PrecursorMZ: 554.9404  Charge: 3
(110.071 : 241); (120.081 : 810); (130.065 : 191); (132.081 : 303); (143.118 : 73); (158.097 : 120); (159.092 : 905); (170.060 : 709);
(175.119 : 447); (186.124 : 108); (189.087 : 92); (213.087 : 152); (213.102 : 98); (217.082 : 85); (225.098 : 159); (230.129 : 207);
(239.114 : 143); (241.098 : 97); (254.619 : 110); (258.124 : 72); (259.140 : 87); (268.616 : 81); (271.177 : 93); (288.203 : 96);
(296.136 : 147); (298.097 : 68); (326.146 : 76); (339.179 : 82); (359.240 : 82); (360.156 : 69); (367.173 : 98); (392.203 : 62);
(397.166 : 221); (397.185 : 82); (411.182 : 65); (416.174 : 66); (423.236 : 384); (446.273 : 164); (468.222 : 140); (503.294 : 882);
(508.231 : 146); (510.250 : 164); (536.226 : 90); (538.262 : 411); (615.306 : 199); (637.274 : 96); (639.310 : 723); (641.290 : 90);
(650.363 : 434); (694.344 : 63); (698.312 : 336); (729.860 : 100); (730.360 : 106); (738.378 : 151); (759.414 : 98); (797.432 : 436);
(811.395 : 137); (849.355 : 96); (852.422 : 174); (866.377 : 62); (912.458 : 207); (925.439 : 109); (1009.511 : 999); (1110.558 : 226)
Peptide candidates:
* WAASHTPDFFGSALR, probability 0.99
Mods: none; Explained intensity: 56%; Cleavages seen: 11 of 14; Source protein: Integrin alpha-5 (ITGA5, P08648); Location: 447-461; Species: Homo sapiens
Labelled peaks: 175.119 is y1, 288.203 is y2, 359.240 is y3, 446.273 is y4, 503.294 is y5, 650.363 is y6, 797.432 is y7, 912.458 is y8, 1009.511 is y9, 1110.558 is y10, 258.124 is b2, 866.377 is b8, 271.177 is y2-NH3, 615.306 is y11-H2O^2, 694.344 is y13-H2O^2, 729.860 is y14-H2O^2, 367.173 is b7-H2O^2, 230.129 is a2, 213.087 is internal PD, 225.098 is internal SH, 239.114 is internal HT, 296.136 is internal ASH, 326.146 is internal SHT, 360.156 is internal PDF, 397.185 is internal ASHT, 110.071 is Imm-H, 120.081 is Imm-F, 159.092 is Imm-W, 730.360 is y14-H2O^2 13C

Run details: The sample was prepared from Homo sapiens. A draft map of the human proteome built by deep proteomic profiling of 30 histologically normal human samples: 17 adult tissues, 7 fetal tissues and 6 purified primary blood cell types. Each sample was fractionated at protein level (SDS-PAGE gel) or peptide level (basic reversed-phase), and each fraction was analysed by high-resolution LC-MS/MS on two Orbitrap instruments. Recorded for this sample: clinical group: histologically normal; time: adult; material: urinary bladder; extract: basic reversed-phase peptide fractionation; method: basic reversed-phase fractionation, LTQ Orbitrap Elite; fraction: 03. Precursor fragmentation: HCD.